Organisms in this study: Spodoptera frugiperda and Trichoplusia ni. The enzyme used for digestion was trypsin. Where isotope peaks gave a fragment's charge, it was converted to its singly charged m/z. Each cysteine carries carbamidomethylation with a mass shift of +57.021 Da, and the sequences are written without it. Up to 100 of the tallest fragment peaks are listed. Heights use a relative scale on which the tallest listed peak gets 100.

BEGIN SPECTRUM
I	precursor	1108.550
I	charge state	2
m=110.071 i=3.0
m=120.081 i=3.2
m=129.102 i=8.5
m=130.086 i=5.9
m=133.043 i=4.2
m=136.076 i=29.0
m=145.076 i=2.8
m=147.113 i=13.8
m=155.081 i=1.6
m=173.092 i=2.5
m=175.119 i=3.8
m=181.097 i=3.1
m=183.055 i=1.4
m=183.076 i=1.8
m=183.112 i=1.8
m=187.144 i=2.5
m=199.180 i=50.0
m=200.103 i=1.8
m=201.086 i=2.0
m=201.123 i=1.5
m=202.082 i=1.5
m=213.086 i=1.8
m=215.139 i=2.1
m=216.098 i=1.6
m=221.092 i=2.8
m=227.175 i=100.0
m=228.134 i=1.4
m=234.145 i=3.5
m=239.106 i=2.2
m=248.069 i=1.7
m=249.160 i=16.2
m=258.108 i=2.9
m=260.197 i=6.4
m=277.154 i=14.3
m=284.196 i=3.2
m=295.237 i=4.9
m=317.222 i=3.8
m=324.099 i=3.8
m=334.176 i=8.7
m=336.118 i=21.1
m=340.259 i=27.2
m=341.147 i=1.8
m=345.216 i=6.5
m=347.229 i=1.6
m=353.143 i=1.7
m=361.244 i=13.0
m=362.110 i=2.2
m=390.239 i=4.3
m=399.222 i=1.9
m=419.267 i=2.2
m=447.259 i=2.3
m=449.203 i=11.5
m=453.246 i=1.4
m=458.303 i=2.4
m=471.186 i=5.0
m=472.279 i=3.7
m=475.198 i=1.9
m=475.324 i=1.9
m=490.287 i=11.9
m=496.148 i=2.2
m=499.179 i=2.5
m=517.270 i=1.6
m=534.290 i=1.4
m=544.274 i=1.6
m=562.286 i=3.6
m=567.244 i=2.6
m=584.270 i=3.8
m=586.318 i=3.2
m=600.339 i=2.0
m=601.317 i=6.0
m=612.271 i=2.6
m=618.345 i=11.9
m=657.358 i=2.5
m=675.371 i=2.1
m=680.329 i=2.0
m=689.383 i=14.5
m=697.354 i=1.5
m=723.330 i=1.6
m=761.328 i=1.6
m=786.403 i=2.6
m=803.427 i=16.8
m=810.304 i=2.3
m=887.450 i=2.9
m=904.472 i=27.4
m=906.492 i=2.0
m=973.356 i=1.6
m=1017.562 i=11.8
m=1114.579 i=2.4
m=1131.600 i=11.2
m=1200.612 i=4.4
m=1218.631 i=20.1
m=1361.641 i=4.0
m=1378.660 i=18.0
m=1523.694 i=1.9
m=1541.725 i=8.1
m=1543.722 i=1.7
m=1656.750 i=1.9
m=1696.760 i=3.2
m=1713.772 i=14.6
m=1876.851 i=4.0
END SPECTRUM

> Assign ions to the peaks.
y1 +K 147.11
y2 +L 260.20
y3 +T 361.24
y4 +E 490.29
y5 +Q 618.35
y6 +A 689.38
y7 +N 803.43
y8 +T 904.47
y9 +L 1017.56
y10 +N 1131.60
y11 +S 1218.63
y12 +C 1378.66
y13 +Y 1541.73
y14 +D 1656.75
y15 +G 1713.77
y16 +Y 1876.85
b2 +LL 227.18
b3 +L 340.26
b6 +YGD 675.37
y1-H2O 129.10
y1-NH3 130.09
y4-H2O 472.28
y5-H2O 600.34
y5-NH3 601.32
y7-NH3 786.40
y8-NH3 887.45
y10-NH3 1114.58
y11-H2O 1200.61
y12-NH3 1361.64
y15-NH3 1696.76
b6-H2O 657.36
a2 199.18
int LT-CO 187.14
int AQ 200.10
int SN 202.08
int LT 215.14
int TN 216.10
int YG 221.09
int NL 228.13
int CS 248.07
int LY-CO 249.16
int QE 258.11
int LY 277.15
int YC 324.10
int LYG 334.18
int YGD 336.12
int CSN 362.11
int LLY 390.24
int LLYG 447.26
int LYGD 449.20
int CSNL 475.20
int GDYC 496.15
int YGDY 499.18
imm(C(cam)) 133.04
imm(Y) 136.08

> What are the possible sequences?
LLLYGDYCSNLTNAQETLK (confident)

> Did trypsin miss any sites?
None present.

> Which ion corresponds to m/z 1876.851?
m/z: 1876.851 | Ion: y16 | Description: the last 16 residues (YGDYCSNLTNAQETLK), charge 1+

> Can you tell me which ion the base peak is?
It is b2 at m/z 227.175: the first 2 residues (LL), charge 1+.

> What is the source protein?
SFRICE_000290 (SFRICE_000290, A0A2H1VA85, Spodoptera frugiperda), residues 351 to 369; it is shared, with other genes numbering 1.